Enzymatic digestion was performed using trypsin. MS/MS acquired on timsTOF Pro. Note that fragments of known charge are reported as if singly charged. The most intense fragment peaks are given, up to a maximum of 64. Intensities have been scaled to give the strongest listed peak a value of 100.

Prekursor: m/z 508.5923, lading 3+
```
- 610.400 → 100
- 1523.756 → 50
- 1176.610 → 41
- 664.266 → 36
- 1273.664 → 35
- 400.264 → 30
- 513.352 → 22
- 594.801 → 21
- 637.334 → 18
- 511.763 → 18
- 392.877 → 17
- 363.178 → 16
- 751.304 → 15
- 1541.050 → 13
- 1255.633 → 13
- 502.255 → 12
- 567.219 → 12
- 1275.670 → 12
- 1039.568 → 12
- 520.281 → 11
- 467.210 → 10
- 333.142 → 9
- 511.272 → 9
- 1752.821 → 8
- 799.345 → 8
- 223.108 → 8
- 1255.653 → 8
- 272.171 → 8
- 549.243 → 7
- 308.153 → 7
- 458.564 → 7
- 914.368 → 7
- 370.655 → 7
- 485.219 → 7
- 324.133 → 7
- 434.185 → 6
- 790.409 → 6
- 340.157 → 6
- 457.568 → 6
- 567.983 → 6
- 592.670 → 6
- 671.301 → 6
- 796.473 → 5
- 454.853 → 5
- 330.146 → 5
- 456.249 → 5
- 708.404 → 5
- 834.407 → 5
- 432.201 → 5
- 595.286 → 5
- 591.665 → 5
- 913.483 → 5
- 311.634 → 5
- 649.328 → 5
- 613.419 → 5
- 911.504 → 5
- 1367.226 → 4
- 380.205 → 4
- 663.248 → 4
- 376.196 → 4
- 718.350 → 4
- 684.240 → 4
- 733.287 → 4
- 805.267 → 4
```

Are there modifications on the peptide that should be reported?
Nope.

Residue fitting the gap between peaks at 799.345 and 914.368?
They sit 115.023 apart, and that matches aspartate (D) (residue mass 115.027).

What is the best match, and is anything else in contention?
1. YSPHQDADPLKPR - 99%

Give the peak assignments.
272.171 = y2, 400.264 = y3, 513.352 = y4, 610.400 = y5, 796.473 = y7, 911.504 = y8, 456.249 = y8²⁺, 1039.568 = y9, 520.281 = y9²⁺, 1176.610 = y10, 392.877 = y10³⁺, 1273.664 = y11, 637.334 = y11²⁺, 485.219 = b4, 799.345 = b7, 914.368 = b8, 708.404 = y6-NH3, 511.272 = y9-H2O²⁺, 511.763 = y9-NH3²⁺, 1255.653 = y11-H2O, 330.146 = b3-H2O, 467.210 = b4-H2O, 223.108 = a2, 1523.756 = p, 363.178 = internal PHQ, 549.243 = internal PHQDA, 664.266 = internal PHQDAD